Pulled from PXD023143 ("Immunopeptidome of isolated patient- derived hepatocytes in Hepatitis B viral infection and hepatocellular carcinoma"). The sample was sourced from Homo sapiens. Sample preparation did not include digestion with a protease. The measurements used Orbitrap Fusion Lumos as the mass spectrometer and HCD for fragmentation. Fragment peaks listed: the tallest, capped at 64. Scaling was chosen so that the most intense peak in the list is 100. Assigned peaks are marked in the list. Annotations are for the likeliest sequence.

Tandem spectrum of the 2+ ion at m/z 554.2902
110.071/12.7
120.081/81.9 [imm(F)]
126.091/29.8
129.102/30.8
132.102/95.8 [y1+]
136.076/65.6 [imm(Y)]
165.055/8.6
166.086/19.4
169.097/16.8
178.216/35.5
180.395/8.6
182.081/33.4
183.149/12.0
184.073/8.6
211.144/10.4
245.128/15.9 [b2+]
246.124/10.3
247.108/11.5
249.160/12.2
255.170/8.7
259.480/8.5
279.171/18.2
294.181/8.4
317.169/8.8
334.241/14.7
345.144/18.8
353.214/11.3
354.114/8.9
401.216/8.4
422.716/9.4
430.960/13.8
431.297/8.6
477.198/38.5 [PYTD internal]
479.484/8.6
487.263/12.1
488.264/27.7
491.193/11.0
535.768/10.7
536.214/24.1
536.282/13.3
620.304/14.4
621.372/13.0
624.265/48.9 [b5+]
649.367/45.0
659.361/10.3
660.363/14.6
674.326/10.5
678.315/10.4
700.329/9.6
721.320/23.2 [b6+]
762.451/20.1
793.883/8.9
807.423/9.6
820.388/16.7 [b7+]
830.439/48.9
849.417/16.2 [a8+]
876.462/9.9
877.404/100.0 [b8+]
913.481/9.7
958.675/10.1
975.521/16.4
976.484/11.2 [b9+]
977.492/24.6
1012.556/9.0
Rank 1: FPYTDPVGVL
P(correct): 0.99
Formula: C54H78N10O15; Bond coverage: 6 of 9; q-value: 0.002; Source protein: Phosphatidylcholine-sterol acyltransferase (LCAT, P04180); Residues: 355-364; Residues the ladder does not order: F1-P2, Y3-D5